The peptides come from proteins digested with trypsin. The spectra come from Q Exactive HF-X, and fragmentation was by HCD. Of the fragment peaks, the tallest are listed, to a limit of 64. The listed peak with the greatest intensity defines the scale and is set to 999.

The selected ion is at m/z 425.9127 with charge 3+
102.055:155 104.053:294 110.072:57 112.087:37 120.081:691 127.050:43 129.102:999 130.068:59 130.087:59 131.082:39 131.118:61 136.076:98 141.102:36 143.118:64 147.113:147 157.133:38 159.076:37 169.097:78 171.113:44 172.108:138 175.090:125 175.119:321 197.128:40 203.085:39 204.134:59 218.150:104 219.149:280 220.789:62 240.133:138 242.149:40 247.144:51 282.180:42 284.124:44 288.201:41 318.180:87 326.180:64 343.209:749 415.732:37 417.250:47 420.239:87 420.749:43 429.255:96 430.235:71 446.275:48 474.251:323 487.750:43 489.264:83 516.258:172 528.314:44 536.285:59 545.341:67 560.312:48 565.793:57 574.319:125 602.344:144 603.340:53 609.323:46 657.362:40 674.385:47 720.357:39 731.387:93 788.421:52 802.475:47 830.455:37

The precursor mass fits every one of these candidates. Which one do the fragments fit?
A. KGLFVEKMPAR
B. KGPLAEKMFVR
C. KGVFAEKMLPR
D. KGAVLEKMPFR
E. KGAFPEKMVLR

(A)

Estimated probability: 99%
Explained peaks: 175.12 (y1), 343.21 (y3), 172.11 (y3++), 474.25 (y4), 602.34 (y5), 731.39 (y6), 830.46 (y7), 415.73 (y7++), 489.26 (y8++), 574.32 (y10++), 446.28 (b4), 545.34 (b5), 674.39 (b6), 802.48 (b7), 326.18 (y3-NH3), 169.10 (b2-NH3), 282.18 (b3-NH3), 141.10 (b3-H2O++), 429.26 (b4-NH3), 528.31 (b5-NH3), 657.36 (b6-NH3), 420.24 (parent-NH3+++), 143.12 (int. GL-CO), 171.11 (int. GL), 219.15 (int. FV-CO), 247.14 (int. FV), 318.18 (int. GLF), 417.25 (int. GLFV), 102.06 (Imm-E), 104.05 (Imm-M), 112.09 (Imm-R-NH3), 120.08 (Imm-F)